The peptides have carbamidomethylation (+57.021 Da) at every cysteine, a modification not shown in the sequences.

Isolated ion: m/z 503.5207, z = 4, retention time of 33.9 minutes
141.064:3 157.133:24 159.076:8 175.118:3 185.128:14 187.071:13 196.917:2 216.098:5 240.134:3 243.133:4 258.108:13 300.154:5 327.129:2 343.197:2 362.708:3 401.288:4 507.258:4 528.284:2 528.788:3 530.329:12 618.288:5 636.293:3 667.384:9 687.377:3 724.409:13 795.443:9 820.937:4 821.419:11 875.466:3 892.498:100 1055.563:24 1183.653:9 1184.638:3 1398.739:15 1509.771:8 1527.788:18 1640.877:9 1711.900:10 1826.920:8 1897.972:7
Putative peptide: IADALESQKYPAGHEIIR
Certainty: 0.99
Other possibilities: nothing close
PTMs: none
Calculated mass: 2010.0534 Da
Precursor mass error: +0.1 ppm
Bonds covered: 15 of 17
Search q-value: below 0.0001
Protein: cAMP-dependent protein kinase regulatory subunit (SMACR_03233, A0A8S9A2G6)
Precursor neutral mass: 2010.054 Da
Order taken from the database: S7-Q8
Peak assignments:
y1	175.118
y3	401.288
y4	530.329
y5	667.384
y6	724.409
y6++	362.708
y7	795.443
y8	892.498
y9	1055.563
y9++	528.284
y10	1183.653
y12	1398.739
y13	1527.788
y14	1640.877
y14++	820.937
y15	1711.900
y16	1826.920
y17	1897.972
b2	185.128
b3	300.154
y8-NH3	875.466
y13-H2O	1509.771
a2	157.133
internal AD-CO	159.076
internal AD	187.071
internal SQ	216.098
internal LE	243.133
internal ADA	258.108
internal SQKY	507.258

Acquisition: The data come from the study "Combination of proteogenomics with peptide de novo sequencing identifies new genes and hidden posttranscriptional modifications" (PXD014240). Sampled organism(s): Sordaria macrospora. Conditions of this sample: strain: R19027 (wild type); genotype: wild type; genome: PRJNA391581; material: mycelium; time: 7 days; medium: BMM liquid medium; method: trypsin digestion, pH 8. Protease for the digest: trypsin.